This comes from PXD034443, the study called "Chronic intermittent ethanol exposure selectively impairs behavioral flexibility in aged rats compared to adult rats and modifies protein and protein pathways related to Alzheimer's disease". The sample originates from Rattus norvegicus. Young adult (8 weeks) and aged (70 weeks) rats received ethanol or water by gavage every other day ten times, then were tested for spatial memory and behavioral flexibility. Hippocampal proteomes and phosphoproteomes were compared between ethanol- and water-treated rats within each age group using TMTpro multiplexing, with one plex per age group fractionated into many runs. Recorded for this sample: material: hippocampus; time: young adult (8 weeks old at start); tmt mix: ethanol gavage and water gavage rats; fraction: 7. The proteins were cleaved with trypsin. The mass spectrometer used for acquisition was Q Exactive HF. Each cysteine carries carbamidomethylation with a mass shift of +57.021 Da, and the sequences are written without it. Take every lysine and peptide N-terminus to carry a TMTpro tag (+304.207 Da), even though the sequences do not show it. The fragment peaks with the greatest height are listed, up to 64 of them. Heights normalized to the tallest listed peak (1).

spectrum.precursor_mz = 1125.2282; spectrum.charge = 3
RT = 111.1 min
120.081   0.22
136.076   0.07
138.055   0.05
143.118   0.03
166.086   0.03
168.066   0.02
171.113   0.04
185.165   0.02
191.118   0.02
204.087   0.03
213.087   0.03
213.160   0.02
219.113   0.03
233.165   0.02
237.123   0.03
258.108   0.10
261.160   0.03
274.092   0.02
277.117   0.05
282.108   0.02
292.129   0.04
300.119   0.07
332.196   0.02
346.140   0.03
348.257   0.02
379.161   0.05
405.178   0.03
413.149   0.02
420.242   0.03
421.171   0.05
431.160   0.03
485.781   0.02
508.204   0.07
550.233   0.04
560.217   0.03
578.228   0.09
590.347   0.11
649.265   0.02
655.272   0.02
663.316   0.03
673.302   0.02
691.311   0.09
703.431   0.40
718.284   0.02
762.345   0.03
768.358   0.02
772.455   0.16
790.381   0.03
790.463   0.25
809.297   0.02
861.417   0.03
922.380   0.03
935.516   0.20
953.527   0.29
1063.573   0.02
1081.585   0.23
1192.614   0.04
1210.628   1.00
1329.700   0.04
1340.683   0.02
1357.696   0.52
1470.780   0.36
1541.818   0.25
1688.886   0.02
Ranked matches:
#1 DGLISYQEFLAFESVLCAPDSMFIVAF (0.99)
Mods: only the fixed ones; Elemental formula: C151[13C]7H234N30[15N]2O45S2; Theoretical neutral mass: 3372.6623 Da; Precursor mass error: +0.1 ppm; Bonds covered: 13 of 26; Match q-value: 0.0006; Precursor neutral mass: 3372.663 Da; Peptide ends: one end was not made by the enzyme
Peaks accounted for:
| m/z | ion |
|---|---|
| 1210.628 | b8 |
| 1357.696 | b9 |
| 703.431 | b4 |
| 1470.780 | b10 |
| 953.527 | b6 |
| 1541.818 | b11 |
| 790.463 | b5 |
| 1081.585 | b7 |
| 120.081 | F immonium |
| 935.516 | b6-H2O |
| 772.455 | b5-H2O |
| 590.347 | b3 |
| 258.108 | internal QE |
| 691.311 | internal PDSMFI |
| 578.228 | internal PDSMF |
| 136.076 | Y immonium |
| 300.119 | internal PDS |
| 508.204 | internal SYQE |
| 277.117 | internal EF |
| 421.171 | internal YQE |
| 379.161 | internal SYQ |
| 1329.700 | a9 |
| 292.129 | internal YQ |
| 1192.614 | b8-H2O |
| 171.113 | internal GL |
| 431.160 | internal PDSM |
| 261.160 | internal FL |
| 237.123 | y2 |
| 143.118 | internal GL-CO |
| 405.178 | internal QEF |
| 420.242 | b1 |
| 166.086 | y1 |
| 219.113 | y2-H2O |
| 213.087 | internal PD |
| 282.108 | internal PDS-H2O |
| 233.165 | internal FL-CO |
| 213.160 | internal VL |
| 332.196 | internal FLA |
| 1063.573 | b7-H2O |
| 1688.886 | b12 |
| 185.165 | internal VL-CO |